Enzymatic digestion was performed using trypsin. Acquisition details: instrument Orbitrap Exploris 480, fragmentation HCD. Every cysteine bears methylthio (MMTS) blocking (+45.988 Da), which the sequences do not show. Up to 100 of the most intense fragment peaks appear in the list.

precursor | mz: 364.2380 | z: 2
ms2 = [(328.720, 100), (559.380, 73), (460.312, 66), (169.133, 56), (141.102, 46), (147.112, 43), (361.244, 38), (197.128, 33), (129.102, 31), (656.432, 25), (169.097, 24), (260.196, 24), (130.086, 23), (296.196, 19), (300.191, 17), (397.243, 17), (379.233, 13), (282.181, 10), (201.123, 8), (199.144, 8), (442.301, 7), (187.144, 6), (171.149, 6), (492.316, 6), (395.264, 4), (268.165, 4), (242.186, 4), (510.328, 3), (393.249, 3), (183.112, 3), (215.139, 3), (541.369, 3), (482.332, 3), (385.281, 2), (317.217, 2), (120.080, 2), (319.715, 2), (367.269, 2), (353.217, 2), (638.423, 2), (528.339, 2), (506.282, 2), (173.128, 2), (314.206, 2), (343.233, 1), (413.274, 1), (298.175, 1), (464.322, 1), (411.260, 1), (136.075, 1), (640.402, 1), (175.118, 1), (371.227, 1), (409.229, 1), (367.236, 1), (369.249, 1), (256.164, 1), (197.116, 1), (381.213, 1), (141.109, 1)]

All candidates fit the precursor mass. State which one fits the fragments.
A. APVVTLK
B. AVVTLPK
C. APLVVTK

A fits best. The b and y ions that match come to 10 for A, 4 for B and 6 for C.

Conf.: 0.99
What each peak is:
129.102: y1-H2O
130.086: y1-NH3
141.102: a2
147.112: y1
169.097: b2
169.133: int. PV-CO
171.149: int. VV-CO
173.128: int. VT-CO
183.112: int. VT-H2O
187.144: int. TL-CO
197.128: int. PV
199.144: int. VV
201.123: int. VT
215.139: int. TL
242.186: y2-H2O
260.196: y2
268.165: b3
282.181: int. VVT-H2O
296.196: int. PVV
300.191: int. VVT
314.206: int. VTL
319.715: y6-H2O^2
328.720: y6^2
343.233: y3-H2O
361.244: y3
367.236: b4
397.243: int. PVVT
413.274: int. VVTL
442.301: y4-H2O
460.312: y4
510.328: int. PVVTL
541.369: y5-H2O
559.380: y5
638.423: y6-H2O
656.432: y6